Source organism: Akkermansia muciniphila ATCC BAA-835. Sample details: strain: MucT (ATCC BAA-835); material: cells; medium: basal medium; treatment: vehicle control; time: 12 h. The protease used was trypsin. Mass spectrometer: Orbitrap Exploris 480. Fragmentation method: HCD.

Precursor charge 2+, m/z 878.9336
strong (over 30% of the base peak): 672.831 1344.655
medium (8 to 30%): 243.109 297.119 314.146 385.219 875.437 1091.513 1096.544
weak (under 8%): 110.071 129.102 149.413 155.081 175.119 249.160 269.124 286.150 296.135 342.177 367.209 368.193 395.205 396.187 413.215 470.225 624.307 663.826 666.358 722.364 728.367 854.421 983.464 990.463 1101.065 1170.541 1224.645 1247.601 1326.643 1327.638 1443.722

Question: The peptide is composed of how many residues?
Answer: A total of 17 residues.

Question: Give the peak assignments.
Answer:
110.071: imm. H
155.081: int(PG)
175.119: y1
243.109: b3
286.150: a4
296.135: b4-H2O
297.119: b4-NH3
314.146: b4
342.177: int(NGAV)
385.219: y3-H2O
395.205: b5-H2O
396.187: b5-NH3
413.215: b5
470.225: int(PGVTD)
624.307: y11 2+
663.826: y12-H2O 2+
666.358: b8
672.831: y12 2+
722.364: y13 2+
728.367: y6
875.437: y7
990.463: y8
1091.513: y9
1247.601: y11
1326.643: y12-H2O
1327.638: y12-NH3
1344.655: y12
1443.722: y13

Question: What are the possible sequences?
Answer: ANGAVPGVTDFSHTLDR [secure]

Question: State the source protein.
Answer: Tetratricopeptide TPR_2 repeat protein (Amuc_0544, B2UP12), residues 302 to 318.

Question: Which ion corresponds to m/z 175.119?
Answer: m/z 175.119: y1, the last residue (R), charge 1+.